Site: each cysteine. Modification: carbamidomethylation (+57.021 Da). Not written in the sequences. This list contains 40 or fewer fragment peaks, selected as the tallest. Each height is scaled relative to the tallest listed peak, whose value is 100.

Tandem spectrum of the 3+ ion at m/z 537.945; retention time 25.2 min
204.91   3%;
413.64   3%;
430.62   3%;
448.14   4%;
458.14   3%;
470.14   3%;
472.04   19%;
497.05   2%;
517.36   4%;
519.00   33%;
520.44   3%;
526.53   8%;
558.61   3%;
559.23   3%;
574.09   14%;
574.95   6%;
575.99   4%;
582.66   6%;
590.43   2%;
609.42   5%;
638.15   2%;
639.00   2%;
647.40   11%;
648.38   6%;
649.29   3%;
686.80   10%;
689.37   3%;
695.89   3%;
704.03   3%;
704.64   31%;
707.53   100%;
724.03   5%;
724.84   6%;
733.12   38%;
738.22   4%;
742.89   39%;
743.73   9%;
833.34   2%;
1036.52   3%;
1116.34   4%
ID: FGNEQPIHVEIGSGK (almost certain, 99%)
Theoretical neutral mass: 1610.8053 Da; Bond coverage: 6 of 14; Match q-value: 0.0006; Source protein: tRNA (guanine-N(7)-)-methyltransferase (trmB, A0A2T5IQW2); Position in protein: 35-49; Observed mass: 1610.813 Da; Stretches of unproven order: F1-G2, P6-I7, V9-K15
Fragment matches: [(204.91, "b2"), (413.64, "y8(2+)"), (448.14, "b4"), (519.00, "y10(2+)"), (574.09, "y11-H2O(2+) or y11-NH3(2+)"), (582.66, "y11(2+)"), (647.40, "y12(2+)"), (689.37, "y7"), (704.64, "y13(2+) or b13(2+)"), (733.12, "y14(2+) or b14(2+)"), (1036.52, "y10")]

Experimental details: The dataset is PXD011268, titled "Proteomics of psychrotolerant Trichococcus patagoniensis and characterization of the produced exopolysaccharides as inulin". Biological source: Trichococcus patagoniensis. Digested with trypsin. Precursors were fragmented using CID; instrument: LTQ Orbitrap. Fragment m/z values are accurate only to about 0.5.